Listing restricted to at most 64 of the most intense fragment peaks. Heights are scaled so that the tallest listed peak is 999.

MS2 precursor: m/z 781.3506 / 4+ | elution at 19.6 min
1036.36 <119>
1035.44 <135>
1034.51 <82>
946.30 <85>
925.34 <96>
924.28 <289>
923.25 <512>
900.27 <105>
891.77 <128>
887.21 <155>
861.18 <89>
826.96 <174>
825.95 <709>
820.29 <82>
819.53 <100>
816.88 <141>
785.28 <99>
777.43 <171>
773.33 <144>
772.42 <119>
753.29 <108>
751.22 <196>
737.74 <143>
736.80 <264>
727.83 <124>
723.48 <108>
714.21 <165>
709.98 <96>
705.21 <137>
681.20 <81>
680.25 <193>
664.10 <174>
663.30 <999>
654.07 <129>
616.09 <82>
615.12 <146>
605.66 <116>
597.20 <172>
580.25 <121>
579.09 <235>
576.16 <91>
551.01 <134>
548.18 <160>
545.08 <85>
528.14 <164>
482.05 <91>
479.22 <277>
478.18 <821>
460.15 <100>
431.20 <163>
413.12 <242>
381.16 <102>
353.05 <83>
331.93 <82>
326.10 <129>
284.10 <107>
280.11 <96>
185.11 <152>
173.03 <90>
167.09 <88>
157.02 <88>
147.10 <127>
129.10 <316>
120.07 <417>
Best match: STHLHESSTDDDFPSLDDSLGDATTPPHK
Est. probability: 0.99
Molecular formula: C131H196N36O53
Mass error: -0.5 ppm
Intensity explained: 57%
Bonds covered: 16 of 28
Neutral mass: 3121.373 Da
Residues the ladder does not order: S1-H3, L4-H5, S7-D11, S15-S19, G21-D22
Interpreted peaks: b12²⁺ 663.30, y4 478.18, y16²⁺ 825.95, y9 923.25, imm. F 120.07, y9 isotope 924.28, y4 isotope 479.22, b13²⁺ 736.80, y5 579.09, y7 751.22, y6 680.25, y15²⁺ 777.43, b10²⁺ or a5 548.18, b6 705.21, b3 326.10, y1 147.10, y10 1036.36, b11²⁺ 605.66, y2 284.10, y3 381.16, y4-H2O 460.15, b14²⁺ 785.28, b5 576.16, b8-H2O 861.18, b6²⁺ 353.05, y6 isotope 681.20

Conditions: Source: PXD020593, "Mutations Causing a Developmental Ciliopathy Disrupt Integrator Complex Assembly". Species in the dataset: Drosophila melanogaster and Homo sapiens. Recorded for this sample: strain: S2. The digesting enzyme was trypsin. Acquisition instrument: Orbitrap Fusion. Fragment tolerance: 0.5 m/z.